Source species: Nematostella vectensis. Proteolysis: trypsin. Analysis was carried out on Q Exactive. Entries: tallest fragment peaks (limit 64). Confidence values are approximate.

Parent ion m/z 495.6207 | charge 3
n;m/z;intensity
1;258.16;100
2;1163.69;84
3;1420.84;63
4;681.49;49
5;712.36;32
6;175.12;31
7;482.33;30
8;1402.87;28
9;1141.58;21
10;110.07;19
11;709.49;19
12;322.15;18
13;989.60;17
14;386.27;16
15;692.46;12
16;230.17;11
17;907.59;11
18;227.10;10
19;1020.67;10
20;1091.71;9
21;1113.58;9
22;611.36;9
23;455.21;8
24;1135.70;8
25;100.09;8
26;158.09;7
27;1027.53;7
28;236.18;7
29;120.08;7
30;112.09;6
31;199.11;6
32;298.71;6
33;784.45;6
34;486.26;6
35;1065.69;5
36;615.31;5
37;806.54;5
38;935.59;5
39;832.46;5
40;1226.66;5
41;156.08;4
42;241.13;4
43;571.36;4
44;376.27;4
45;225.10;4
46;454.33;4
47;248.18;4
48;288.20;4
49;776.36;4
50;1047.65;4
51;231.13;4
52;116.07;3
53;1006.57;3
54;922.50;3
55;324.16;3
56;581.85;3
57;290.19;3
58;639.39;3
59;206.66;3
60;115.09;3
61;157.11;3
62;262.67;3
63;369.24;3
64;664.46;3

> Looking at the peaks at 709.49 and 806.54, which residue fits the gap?
With a residue mass of 97.05, proline (P) matches the gap of 97.05.

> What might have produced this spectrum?
[TMT6plex]-RIPLPEIDM[Oxidation]R
Est. probability: 99%

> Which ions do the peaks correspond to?
112.09 imm. R-NH3 | 157.11 y1-H2O | 158.09 y1-NH3 | 175.12 y1 | 230.17 cleaved tag | 258.16 y2-CH4SO | 290.19 b3-NH3(2+) | 298.71 b3(2+) | 322.15 y2 | 386.27 b1 | 455.21 internal PEID | 482.33 b2-NH3 | 486.26 y4-CH4SO | 615.31 y5-CH4SO | 681.49 a4 | 692.46 b4-NH3 | 709.49 b4 | 712.36 y6-CH4SO | 776.36 y6 | 806.54 b5 | 907.59 a6 | 922.50 y8-CH4SO | 935.59 b6 | 1135.70 a8 | 1163.69 b8

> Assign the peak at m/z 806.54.
Peak at m/z 806.54, assigned b5: the first 5 residues (RIPLP), charge 1+.